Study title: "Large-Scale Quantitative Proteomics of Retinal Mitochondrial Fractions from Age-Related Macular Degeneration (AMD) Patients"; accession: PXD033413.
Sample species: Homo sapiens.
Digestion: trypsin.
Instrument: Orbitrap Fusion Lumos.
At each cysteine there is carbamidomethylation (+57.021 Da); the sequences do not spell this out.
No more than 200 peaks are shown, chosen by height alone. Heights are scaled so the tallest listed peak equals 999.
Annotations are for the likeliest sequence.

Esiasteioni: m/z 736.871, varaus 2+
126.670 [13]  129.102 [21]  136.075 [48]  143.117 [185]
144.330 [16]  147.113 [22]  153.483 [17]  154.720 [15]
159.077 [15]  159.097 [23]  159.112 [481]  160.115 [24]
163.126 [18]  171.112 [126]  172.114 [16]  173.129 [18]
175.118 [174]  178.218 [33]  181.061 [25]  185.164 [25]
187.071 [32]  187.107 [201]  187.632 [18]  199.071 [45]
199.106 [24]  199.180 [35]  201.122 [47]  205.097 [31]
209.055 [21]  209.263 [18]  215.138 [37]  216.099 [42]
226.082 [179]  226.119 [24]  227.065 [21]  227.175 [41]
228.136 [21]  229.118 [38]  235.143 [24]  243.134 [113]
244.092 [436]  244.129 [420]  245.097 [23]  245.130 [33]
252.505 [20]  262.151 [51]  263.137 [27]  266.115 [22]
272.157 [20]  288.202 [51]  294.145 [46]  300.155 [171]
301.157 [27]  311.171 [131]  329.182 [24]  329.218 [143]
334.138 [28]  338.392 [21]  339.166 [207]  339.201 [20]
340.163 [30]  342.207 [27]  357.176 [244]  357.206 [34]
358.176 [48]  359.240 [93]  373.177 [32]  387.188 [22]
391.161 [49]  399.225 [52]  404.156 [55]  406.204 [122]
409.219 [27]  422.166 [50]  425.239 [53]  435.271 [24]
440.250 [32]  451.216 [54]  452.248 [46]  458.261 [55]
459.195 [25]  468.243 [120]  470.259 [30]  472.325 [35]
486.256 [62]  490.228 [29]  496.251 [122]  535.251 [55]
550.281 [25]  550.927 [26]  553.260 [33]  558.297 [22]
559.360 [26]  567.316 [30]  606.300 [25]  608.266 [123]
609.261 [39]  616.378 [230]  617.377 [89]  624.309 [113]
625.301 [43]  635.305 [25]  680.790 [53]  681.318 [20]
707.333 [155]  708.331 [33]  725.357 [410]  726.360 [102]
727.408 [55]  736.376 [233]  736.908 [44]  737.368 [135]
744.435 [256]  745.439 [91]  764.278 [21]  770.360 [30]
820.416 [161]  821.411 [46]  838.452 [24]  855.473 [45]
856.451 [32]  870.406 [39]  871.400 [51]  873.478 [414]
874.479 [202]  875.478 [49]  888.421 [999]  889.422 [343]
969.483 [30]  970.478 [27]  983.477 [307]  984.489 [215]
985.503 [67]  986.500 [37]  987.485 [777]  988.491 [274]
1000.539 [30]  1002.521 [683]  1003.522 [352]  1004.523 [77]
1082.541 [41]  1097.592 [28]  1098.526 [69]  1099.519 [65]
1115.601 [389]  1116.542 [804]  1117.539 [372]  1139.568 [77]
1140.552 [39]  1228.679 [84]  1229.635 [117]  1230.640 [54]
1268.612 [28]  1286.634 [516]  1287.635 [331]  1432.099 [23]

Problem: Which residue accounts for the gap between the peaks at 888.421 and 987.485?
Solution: With a residue mass of 99.068, valine (V) matches the gap of 99.064.

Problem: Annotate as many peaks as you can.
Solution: 136.075 (imm(Y)) | 143.117 (internal-GL-CO) | 159.112 (a2) | 160.115 (a2 13C) | 171.112 (internal-GL) | 172.114 (internal-GL 13C) | 175.118 (y1) | 187.107 (b2) | 201.122 (internal-EV-CO) | 215.138 (internal-LE-CO) | 216.099 (internal-QS) | 226.119 (b3-H2O) | 229.118 (internal-EV) | 235.143 (internal-VY-CO) | 243.134 (internal-LE) | 244.129 (b3) | 245.130 (b3 13C) | 262.151 (y2) | 263.137 (internal-VY) | 300.155 (internal-GLE) | 301.157 (internal-GLE 13C) | 339.201 (b4-H2O) | 399.225 (internal-VGLE) | 409.219 (y3) | 458.261 (a5) | 468.243 (b5-H2O) | 486.256 (b5) | 496.251 (y4) | 567.316 (b6-H2O) | 606.300 (y5-H2O) | 624.309 (y5) | 635.305 (y11-NH3++) | 725.357 (y6) | 726.360 (y6 13C) | 870.406 (y7-H2O) | 871.400 (y7-NH3) | 888.421 (y7) | 889.422 (y7 13C) | 969.483 (y8-H2O) | 970.478 (y8-H2O 13C) | 987.485 (y8) | 988.491 (y8 13C) | 1098.526 (y9-H2O) | 1286.634 (y11) | 1287.635 (y11 13C)

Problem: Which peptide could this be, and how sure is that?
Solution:
1. SVGLEVYTQSFSR, confident, 99%
Likely also present: ENLLEEQGSIALR [z=2] - 244.092 (b2) | 288.202 (y2) | 357.176 (b3) | 359.240 (y3) | 470.259 (b4) | 472.325 (y4) | 616.378 (y6) | 744.435 (y7) | 873.478 (y8) | 1002.521 (y9) | 1115.601 (y10)